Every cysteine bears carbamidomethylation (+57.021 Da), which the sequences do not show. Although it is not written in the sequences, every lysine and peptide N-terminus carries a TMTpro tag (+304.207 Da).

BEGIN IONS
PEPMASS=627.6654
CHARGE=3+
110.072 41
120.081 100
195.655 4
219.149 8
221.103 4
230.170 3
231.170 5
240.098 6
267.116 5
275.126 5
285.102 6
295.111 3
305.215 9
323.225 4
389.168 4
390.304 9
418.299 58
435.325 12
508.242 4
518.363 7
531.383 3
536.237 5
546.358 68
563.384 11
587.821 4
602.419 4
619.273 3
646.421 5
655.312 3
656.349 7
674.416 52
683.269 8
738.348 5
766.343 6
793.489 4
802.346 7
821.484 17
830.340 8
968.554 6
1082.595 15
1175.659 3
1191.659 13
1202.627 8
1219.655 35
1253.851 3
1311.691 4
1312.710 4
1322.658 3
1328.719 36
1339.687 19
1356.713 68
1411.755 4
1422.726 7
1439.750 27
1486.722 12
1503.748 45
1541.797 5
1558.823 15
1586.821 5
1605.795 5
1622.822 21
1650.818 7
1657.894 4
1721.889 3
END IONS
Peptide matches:
1) LQQFFNHHM(ox)FVL: 80%
2) LQQFFNHH(ox)MFVL: 15%
The fragments leave the site open.
Assignments, taking the likeliest candidate: [(110.072, "H immonium"), (120.081, "F immonium"), (231.170, "y2+"), (267.116, "M(ox)F-CO internal"), (275.126, "HH internal"), (285.102, "HM(ox) internal"), (295.111, "M(ox)F internal"), (305.215, "cleaved tag"), (389.168, "NHH internal"), (390.304, "a1+"), (418.299, "b1+"), (518.363, "a2+"), (536.237, "FNHH internal"), (546.358, "b2+"), (646.421, "a3+"), (674.416, "b3+"), (793.489, "a4+"), (821.484, "b4+"), (968.554, "b5+"), (1082.595, "b6+"), (1191.659, "a7+"), (1202.627, "b7-NH3+"), (1219.655, "b7+"), (1328.719, "a8+"), (1339.687, "b8-NH3+"), (1356.713, "b8+"), (1439.750, "b9-CH4SO+"), (1486.722, "b9-NH3+"), (1503.748, "b9+"), (1586.821, "b10-CH4SO+"), (1622.822, "a10+"), (1650.818, "b10+")]

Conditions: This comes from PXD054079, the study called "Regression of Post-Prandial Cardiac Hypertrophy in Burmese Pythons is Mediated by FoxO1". The material is from Python bivittatus. Sample conditions: material: heart ventricle tissue; mixed: pooled feeding timepoints (TMT multiplex). The proteins had been digested by trypsin. These spectra were measured on Q Exactive HF-X. The peak lists were processed by MaxQuant, which moves fragments of known charge to their 1+ m/z.